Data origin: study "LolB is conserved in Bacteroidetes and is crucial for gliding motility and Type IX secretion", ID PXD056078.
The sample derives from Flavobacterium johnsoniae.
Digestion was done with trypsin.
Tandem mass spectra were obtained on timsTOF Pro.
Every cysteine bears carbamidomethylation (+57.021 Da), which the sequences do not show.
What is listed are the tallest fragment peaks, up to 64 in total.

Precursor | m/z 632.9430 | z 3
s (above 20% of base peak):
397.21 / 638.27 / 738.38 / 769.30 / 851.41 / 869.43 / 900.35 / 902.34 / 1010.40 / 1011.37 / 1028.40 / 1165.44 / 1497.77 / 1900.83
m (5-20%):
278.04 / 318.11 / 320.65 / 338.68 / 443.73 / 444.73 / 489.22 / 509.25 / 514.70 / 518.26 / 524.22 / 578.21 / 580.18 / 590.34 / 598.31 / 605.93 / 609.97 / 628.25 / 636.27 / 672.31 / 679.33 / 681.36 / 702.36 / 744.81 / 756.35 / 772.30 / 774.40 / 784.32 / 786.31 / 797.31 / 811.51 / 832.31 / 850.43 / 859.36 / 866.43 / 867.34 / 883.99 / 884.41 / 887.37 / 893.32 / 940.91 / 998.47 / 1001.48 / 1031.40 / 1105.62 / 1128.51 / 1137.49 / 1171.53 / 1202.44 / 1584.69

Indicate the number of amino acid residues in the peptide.
Residue count: 15.

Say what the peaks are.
{"318.11": "internal EGM", "514.70": "y8++", "524.22": "y4", "638.27": "y5", "681.36": "b5", "738.38": "b6", "744.81": "b12++", "769.30": "y6", "851.41": "b7-H2O", "867.34": "b14-NH3++", "869.43": "b7", "900.35": "y7", "1010.40": "y8-H2O", "1011.37": "y8-NH3", "1028.40": "y8", "1128.51": "b9"}

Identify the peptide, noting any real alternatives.
LKYFEGMQMMNDMMK
Reliability: almost certain, 99%

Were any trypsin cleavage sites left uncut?
1 altogether: after K2.

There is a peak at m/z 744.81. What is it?
Peak m/z 744.81 -> b12++: the first 12 residues (LKYFEGMQMMND), charge 2+.